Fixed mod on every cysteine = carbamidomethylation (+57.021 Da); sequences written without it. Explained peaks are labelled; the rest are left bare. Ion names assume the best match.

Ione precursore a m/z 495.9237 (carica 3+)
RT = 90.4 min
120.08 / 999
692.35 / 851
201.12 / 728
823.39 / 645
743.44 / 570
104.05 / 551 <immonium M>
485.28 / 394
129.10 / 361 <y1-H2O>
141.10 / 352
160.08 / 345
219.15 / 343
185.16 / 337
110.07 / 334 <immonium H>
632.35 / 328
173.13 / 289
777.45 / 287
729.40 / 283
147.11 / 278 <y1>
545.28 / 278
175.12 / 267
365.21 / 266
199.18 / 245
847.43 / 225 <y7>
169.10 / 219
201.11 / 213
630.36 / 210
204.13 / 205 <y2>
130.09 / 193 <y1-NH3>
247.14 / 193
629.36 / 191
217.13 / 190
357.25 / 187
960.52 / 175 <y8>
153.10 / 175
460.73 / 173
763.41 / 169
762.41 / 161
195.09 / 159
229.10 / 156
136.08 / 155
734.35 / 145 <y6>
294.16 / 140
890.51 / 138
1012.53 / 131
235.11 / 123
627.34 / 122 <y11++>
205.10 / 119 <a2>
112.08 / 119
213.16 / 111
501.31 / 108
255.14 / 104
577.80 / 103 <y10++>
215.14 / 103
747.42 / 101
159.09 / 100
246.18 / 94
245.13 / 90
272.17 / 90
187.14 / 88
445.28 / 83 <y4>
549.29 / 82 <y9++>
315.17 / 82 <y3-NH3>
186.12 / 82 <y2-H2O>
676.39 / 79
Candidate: MTVGHLIECLQGK, almost certain
Molecular formula: C63H108N18O19S2
Explained intensity: 21%
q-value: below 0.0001
Neutral mass: 1484.749 Da
Residues whose order the peaks leave open: M1-T2, E8-C9, L10-Q11

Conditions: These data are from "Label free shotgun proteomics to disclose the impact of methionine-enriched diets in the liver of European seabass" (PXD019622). Taxon: Dicentrarchus labrax. European seabass juveniles were fed plant-based diets with four dietary methionine levels (0.77%, 1%, 1.36% and 1.66% w/w; 1% is the reference diet) for 85 days in triplicate tanks. Liver proteomes of three fish per tank (nine per diet) were compared by label-free shotgun proteomics to assess the hepatic response to methionine supplementation. Sample conditions: material: liver; time: 85 days of feeding. Proteolytic enzyme: trypsin. Mass spectrometer: Q Exactive.